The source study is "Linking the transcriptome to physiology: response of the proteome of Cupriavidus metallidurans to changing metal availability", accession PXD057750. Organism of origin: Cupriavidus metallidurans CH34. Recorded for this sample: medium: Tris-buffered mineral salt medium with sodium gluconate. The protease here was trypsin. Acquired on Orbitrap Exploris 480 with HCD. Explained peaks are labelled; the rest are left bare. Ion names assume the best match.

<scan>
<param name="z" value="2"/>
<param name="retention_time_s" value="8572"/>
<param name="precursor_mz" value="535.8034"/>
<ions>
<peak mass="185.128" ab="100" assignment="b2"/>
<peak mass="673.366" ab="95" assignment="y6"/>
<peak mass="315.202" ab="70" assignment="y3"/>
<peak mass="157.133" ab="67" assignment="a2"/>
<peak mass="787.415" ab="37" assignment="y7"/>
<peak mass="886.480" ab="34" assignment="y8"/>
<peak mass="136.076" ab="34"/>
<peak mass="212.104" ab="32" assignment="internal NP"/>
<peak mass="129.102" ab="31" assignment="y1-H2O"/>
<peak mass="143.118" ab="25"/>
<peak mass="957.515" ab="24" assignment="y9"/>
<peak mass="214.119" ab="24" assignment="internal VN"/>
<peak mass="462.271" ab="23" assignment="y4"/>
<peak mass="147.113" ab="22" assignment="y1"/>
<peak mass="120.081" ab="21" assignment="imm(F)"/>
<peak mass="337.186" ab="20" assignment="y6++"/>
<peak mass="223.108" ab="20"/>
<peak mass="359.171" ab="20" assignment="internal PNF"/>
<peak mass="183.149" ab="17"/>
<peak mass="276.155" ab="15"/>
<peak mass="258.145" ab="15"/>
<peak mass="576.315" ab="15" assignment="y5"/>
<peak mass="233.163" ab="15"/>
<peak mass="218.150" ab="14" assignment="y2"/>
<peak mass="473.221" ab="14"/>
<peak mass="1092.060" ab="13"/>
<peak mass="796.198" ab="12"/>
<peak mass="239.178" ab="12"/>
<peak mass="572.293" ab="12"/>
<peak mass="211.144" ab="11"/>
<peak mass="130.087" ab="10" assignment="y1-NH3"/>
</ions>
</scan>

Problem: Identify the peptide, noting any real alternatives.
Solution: IAVNPNFPAK (high, 99%)

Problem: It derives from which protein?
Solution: Extra-cytoplasmic Solute Receptor protein (bug, Q1LR19), residues 130 to 139.